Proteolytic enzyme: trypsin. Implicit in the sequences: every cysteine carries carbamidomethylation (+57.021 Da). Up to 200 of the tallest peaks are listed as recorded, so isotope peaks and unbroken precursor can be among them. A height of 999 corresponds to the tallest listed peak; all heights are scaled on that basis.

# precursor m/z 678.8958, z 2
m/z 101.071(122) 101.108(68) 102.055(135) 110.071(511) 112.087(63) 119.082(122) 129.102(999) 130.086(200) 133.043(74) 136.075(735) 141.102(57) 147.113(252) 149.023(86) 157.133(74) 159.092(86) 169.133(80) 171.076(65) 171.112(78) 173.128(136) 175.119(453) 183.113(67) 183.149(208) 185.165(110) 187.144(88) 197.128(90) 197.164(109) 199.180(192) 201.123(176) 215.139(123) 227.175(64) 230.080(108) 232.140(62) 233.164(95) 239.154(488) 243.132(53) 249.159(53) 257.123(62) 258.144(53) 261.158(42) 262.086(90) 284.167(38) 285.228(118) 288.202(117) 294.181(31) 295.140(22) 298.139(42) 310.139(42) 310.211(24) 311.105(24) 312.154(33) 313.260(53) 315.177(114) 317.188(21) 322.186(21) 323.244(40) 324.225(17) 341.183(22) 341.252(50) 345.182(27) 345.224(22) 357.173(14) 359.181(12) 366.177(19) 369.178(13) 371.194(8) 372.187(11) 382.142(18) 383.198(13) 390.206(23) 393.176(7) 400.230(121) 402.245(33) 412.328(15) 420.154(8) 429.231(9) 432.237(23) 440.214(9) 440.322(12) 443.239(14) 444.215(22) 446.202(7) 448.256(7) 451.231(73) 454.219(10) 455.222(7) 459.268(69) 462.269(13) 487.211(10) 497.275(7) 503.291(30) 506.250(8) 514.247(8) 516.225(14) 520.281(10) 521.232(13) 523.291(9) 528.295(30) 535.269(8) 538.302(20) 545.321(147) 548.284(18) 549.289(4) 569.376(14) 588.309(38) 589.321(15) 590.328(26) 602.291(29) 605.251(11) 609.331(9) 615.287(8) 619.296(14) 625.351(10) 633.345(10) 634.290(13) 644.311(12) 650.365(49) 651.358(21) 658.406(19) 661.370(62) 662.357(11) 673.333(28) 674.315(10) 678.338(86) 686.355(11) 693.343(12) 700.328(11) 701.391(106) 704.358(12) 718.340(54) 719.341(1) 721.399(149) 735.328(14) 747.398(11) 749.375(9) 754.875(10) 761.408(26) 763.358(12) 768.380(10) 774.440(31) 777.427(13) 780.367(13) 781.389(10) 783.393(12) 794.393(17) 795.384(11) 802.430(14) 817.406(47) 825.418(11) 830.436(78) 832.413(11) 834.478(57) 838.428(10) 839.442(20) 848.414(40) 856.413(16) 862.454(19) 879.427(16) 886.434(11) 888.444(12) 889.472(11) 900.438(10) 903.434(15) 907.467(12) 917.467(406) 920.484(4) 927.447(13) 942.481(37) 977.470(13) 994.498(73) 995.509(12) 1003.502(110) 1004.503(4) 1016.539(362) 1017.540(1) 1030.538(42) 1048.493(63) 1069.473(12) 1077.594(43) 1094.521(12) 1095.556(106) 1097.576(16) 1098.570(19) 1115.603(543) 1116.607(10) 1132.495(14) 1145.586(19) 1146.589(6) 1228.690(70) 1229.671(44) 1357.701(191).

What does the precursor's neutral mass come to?
(m/z − 1.00728) × 2 = 1355.777 Da.

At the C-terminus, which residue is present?
Arginine, i.e. R.

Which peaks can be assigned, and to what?
101.108 = a1+, 102.055 = imm(E), 112.087 = imm(R-NH3), 175.119 = y1+, 232.140 = y2+, 313.260 = a3+, 323.244 = b3-H2O+, 324.225 = b3-NH3+, 341.252 = b3+, 345.224 = y3+, 412.328 = a4+, 429.231 = int(VSEL), 440.322 = b4+, 459.268 = y4+, 588.309 = y5+, 701.391 = y6+, 830.436 = y7+, 900.438 = y8-NH3+, 917.467 = y8+, 1016.539 = y9+, 1017.540 = y9+ isotope, 1098.570 = y10-NH3+, 1115.603 = y10+, 1116.607 = y10+ isotope, 1228.690 = y11+

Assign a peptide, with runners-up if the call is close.
KIVVSELENLGR - 99%

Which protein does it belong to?
long-chain-fatty-acid--CoA ligase (A0A3Q0KRY0), residues 633 to 644.

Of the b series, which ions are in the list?
b3 and b4.

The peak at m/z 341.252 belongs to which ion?
The peak at m/z 341.252 is b3+: the first 3 residues (KIV), charge 1+.